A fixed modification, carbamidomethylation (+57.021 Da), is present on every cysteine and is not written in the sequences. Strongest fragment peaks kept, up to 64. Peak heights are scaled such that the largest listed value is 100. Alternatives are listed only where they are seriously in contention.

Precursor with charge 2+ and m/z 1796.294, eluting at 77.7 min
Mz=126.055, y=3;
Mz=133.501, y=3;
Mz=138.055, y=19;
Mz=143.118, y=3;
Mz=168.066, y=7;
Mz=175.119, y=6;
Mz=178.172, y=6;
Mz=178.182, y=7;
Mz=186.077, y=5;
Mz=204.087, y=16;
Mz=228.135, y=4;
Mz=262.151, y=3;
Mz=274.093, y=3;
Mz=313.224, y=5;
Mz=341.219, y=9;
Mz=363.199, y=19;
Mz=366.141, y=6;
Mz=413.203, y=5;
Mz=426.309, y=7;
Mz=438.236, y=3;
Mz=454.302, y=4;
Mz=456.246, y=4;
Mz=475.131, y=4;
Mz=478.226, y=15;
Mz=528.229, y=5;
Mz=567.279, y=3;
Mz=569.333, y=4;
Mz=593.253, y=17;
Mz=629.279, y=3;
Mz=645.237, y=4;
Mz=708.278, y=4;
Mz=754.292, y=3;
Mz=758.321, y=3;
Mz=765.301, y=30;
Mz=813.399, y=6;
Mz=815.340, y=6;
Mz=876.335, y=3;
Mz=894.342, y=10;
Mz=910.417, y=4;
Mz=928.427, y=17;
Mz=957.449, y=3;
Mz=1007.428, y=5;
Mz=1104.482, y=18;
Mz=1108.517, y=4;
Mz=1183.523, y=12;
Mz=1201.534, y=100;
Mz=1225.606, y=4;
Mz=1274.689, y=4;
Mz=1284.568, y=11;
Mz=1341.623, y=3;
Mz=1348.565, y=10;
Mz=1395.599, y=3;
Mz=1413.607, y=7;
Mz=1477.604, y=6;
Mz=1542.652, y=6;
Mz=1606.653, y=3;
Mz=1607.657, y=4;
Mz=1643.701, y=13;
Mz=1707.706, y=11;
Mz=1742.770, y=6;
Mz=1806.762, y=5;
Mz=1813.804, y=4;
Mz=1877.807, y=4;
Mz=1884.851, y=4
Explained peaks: 175.119 (y1+ +R), 262.151 (y2+ +S), 363.199 (y3+ +T), 478.226 (y4+ +D), 593.253 (y5+ +D), 708.278 (y6+ +D), 765.301 (y7+ +G), 894.342 (y8+ +E), 1007.428 (y9+ +L), 1104.482 (y10+ +P), 1201.534 (y11+ +P), 1348.565 (y12+ +M(+15.99)), 1477.604 (y13+ +E), 1606.653 (y14+ +E), 1707.706 (y15+ +T), 1806.762 (y16+ +V), 1877.807 (y17+ +A), 341.219 (b4+), 454.302 (b5+ +I), 569.333 (b6+ +D), 813.399 (b8+ +ED), 928.427 (b9+ +D), 1225.606 (b12+ +PTV), 876.335 (y8-H2O+), 1183.523 (y11-H2O+), 1284.568 (y12-CH4SO+), 1413.607 (y13-CH4SO+), 1542.652 (y14-CH4SO+), 1643.701 (y15-CH4SO+), 1742.770 (y16-CH4SO+), 1813.804 (y17-CH4SO+), 1884.851 (y18-CH4SO+), 910.417 (b9-H2O+), 1108.517 (b11-H2O+), 143.118 (a2+), 313.224 (a4+), 426.309 (a5+), 228.135 (int GLG), 413.203 (int DPTV), 475.131 (int DEDD), 528.229 (int PTVDD), 629.279 (int PTVDDT), 1607.657 (y14+ isotope)
Rank 1: LGLGIDEDDPTVDDTSAAVTEEM(+15.99)PPLEGDDDTSR
Probability: 99%
Molecular formula: C146H231N37O66S
Share of listed intensity explained: 79%
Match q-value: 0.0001
Taxon: Mus musculus
Neutral mass: 3590.573 Da

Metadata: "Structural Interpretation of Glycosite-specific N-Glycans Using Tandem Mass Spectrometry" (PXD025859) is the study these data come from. Experimental condition: organism: Mus musculus; material: brain; treatment: hexosaminidase. Proteins were proteolysed with trypsin. Measured on Orbitrap Fusion Lumos (HCD).